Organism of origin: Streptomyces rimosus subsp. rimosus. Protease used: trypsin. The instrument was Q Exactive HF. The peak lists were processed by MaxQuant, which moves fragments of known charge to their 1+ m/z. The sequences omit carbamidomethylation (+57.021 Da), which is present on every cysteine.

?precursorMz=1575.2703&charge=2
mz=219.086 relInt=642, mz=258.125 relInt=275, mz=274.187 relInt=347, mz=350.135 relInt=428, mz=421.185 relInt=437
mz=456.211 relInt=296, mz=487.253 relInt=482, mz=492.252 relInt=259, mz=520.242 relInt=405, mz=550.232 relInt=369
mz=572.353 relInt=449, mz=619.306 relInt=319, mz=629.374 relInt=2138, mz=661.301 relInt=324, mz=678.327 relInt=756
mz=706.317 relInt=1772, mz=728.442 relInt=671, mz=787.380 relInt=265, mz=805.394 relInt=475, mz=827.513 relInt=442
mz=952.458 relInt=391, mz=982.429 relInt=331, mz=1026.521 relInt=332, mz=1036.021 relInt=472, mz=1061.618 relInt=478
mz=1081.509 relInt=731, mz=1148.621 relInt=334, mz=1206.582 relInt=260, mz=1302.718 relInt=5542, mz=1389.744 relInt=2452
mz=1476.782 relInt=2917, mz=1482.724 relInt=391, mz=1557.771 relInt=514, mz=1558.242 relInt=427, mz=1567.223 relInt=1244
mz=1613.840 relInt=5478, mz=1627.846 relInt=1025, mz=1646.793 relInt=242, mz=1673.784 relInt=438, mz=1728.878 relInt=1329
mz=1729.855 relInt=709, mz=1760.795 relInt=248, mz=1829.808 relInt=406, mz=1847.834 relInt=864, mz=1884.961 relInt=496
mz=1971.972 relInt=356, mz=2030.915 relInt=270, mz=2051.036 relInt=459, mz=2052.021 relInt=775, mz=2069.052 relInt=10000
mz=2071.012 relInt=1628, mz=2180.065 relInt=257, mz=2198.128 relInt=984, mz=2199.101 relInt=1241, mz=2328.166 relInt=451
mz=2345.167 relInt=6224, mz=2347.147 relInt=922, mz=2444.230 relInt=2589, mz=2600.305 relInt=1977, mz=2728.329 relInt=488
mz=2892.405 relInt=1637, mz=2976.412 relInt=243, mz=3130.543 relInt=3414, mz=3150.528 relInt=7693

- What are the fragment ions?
  258.125: b_2
274.187: y_2
350.135: int YEG
421.185: b_3
456.211: int PSGVD
550.232: b_4
572.353: y_5
629.374: y_6
678.327: a_6
706.317: b_6
728.442: y_7
787.380: b_7-H2O
805.394: b_7
827.513: y_8
952.458: b_8
1026.521: y_21-NH3²⁺
1061.618: y_10
1081.509: b_9
1302.718: y_13
1389.744: y_14
1476.782: y_15
1613.840: y_16
1673.784: b_15
1728.878: y_17
1760.795: b_16
1829.808: b_17-H2O
1847.834: b_17
1884.961: y_19
1971.972: y_20
2051.036: y_21-H2O
2052.021: y_21-NH3
2069.052: y_21
2180.065: y_22-H2O
2328.166: y_23-NH3
2345.167: y_23
2444.230: y_24
2600.305: y_26
2892.405: y_28

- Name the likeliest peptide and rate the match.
  WAYEGVVFEPSGVDHSSPGSSFVVGGQIVR 0.99

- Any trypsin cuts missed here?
  Count: 0.

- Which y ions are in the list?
  y2, y5, y6, y7, y8, y10, y13, y14, y15, y16, y17, y19, y20, y21, y23, y24, y26 and y28.